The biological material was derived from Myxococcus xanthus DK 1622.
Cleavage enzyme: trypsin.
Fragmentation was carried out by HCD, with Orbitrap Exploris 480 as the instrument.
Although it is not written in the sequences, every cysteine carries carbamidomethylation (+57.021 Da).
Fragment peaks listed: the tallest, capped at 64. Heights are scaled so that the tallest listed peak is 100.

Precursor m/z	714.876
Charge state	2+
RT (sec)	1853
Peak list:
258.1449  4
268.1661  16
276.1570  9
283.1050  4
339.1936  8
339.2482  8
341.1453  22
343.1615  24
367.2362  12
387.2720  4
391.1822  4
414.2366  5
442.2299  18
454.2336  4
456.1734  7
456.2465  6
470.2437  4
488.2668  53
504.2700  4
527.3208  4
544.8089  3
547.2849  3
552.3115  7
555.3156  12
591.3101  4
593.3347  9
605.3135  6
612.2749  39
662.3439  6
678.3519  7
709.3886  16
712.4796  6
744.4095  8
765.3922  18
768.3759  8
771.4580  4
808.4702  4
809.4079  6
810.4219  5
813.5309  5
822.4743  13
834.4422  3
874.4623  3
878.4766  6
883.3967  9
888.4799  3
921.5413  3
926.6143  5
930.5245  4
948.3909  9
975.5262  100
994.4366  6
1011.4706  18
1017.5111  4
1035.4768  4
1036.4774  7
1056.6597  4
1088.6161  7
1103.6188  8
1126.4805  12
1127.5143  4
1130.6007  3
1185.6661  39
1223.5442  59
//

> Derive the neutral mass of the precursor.
Neutral mass: 1427.737 Da; formula: (m/z − 1.00728) × 2.

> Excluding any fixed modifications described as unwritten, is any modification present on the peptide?
None to report.

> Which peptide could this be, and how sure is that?
NEPLPLSFVQER 0.99

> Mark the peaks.
975.5262 -> y8, 488.2668 -> y8++, 1185.6661 -> y10, 341.1453 -> b3, 765.3922 -> y6, 593.3347 -> y10++, 678.3519 -> y5, 1088.6161 -> y9, 878.4766 -> y7, 454.2336 -> b4, 544.8089 -> y9++
Another precursor seems to contribute: VDQVIPGLVPDQDYTLDEK (3+, m/z 715.36): 276.1570 -> y2, 343.1615 -> b3, 391.1822 -> y3, 442.2299 -> b4, 504.2700 -> y4, 555.3156 -> b5, 605.3135 -> y5, 709.3886 -> b7, 768.3759 -> y6, 822.4743 -> b8, 921.5413 -> b9, 1223.5442 -> y10